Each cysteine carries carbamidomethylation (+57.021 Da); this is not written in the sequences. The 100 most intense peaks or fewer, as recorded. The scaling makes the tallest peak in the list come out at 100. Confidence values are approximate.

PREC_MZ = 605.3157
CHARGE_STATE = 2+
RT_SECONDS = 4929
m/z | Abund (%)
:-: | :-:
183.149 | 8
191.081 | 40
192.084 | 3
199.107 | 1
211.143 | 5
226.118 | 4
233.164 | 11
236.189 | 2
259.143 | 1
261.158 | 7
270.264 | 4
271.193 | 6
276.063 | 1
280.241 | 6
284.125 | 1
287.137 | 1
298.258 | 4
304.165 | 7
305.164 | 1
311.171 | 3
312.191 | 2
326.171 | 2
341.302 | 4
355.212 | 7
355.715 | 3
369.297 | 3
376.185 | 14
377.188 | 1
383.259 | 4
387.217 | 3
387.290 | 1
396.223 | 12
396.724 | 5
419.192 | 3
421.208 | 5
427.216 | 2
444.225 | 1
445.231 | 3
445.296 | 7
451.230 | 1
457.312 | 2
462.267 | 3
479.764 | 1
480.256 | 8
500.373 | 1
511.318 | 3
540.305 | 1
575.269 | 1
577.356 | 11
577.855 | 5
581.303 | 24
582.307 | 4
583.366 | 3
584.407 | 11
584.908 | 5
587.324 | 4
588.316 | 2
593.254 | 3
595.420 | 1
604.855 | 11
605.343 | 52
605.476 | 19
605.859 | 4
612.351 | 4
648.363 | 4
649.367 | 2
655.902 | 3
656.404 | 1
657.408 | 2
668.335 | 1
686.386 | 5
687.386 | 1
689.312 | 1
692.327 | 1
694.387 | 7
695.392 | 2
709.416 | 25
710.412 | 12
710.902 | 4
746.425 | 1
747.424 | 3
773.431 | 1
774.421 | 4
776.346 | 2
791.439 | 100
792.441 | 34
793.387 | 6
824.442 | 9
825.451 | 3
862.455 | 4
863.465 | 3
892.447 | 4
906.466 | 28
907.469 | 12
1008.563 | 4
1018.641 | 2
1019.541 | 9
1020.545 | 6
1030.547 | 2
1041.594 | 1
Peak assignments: PI-CO internal 183.149 | b1 191.081 | b1 isotope 192.084 | PI internal 211.143 | b2 304.165 | y2-NH3 305.164 | PIT internal 312.191 | LDP internal 326.171 | y7-H2O 2+ 387.217 | y7 2+ 396.223 | y7 2+ isotope 396.724 | b3 419.192 | DPIT internal 427.216 | y4 480.256 | y5 581.303 | y5 isotope 582.307 | y6 694.387 | y6 isotope 695.392 | y7-H2O 773.431 | y7 791.439 | y7 isotope 792.441 | y8 906.466 | y8 isotope 907.469 | y9 1019.541 | y9 isotope 1020.545
Match: [+43.0058]-FLDPITGTFR, probability 0.99
Formula: C56H84N14O16; Error: -1.8 ppm; Explained intensity: 47%; Source protein: Ubiquitin carboxyl-terminal hydrolase 8 (USP8, P40818); Residues: 658-667; Organism: Homo sapiens; Measured neutral mass: 1208.617 Da; Order not fixed by the main ion series: G7-R10

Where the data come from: This sample is of Homo sapiens origin. The sample: strain: BT-474; material: cultured breast cancer cells; extract: full proteome, hydrophilic strong anion exchange fractionation; fraction: 8. Protease for the digest: trypsin. Fragmentation used: HCD.